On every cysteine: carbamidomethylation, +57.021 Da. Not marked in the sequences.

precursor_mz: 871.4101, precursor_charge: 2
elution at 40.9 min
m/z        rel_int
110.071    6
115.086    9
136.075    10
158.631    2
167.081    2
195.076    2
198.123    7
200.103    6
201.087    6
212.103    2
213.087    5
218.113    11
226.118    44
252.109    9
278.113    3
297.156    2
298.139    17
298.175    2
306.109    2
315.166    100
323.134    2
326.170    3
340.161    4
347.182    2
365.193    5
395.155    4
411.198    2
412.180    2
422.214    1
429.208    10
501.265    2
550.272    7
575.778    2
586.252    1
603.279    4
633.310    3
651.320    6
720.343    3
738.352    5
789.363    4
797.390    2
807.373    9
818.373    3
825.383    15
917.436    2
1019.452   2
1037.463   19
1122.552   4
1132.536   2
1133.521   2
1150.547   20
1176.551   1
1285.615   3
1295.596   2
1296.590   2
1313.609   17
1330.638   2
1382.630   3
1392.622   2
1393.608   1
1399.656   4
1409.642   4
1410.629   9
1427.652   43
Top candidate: HNIGQTSSPDIYNPQA
Estimated confidence: 0.99
Calculated monoisotopic mass: 1740.8067 Da
Error: -0.6 ppm
Protein: Glycinin G1 (GY1, P04776)
Protein positions: 323-338
Measured neutral mass: 1740.806 Da
Peptide ends: one end was not made by the enzyme
Residues whose order the peaks leave open: H1-N2, P9-D10, Q15-A16
Matched peaks: 110.071 imm. H; 136.075 imm. Y; 198.123 int(PQ-CO); 200.103 y2-H2O; 201.087 y2-NH3; 212.103 int(NP); 213.087 int(PD); 218.113 y2; 226.118 int(PQ); 252.109 b2; 278.113 int(YN); 297.156 y3-H2O; 298.139 y3-NH3; 315.166 y3; 326.170 int(PDI); 340.161 int(NPQ); 347.182 b3-H2O; 365.193 b3; 411.198 y4-H2O; 412.180 y4-NH3; 422.214 b4; 429.208 y4; 550.272 b5; 575.778 b11++; 603.279 int(PDIYN); 633.310 b6-H2O; 651.320 b6; 720.343 b7-H2O; 738.352 b7; 797.390 a8; 807.373 b8-H2O; 818.373 b15-NH3++; 825.383 b8; 917.436 y8; 1019.452 b10-H2O; 1037.463 b10; 1122.552 a11; 1132.536 b11-H2O; 1133.521 b11-NH3; 1150.547 b11; 1285.615 a12; 1295.596 b12-H2O; 1296.590 b12-NH3; 1313.609 b12; 1399.656 a13; 1409.642 b13-H2O; 1410.629 b13-NH3; 1427.652 b13

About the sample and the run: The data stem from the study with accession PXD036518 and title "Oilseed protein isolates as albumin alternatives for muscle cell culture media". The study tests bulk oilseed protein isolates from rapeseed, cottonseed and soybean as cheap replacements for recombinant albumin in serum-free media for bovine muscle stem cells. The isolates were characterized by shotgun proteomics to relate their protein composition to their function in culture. Sample conditions: organism: Glycine max; material: soybean protein isolate; extract: alkaline extraction, acid precipitation, soluble at pH 7.2, ultrafiltration 3 kDa. Enzyme: trypsin. The instrument was Orbitrap Exploris 480, and the fragmentation method was HCD.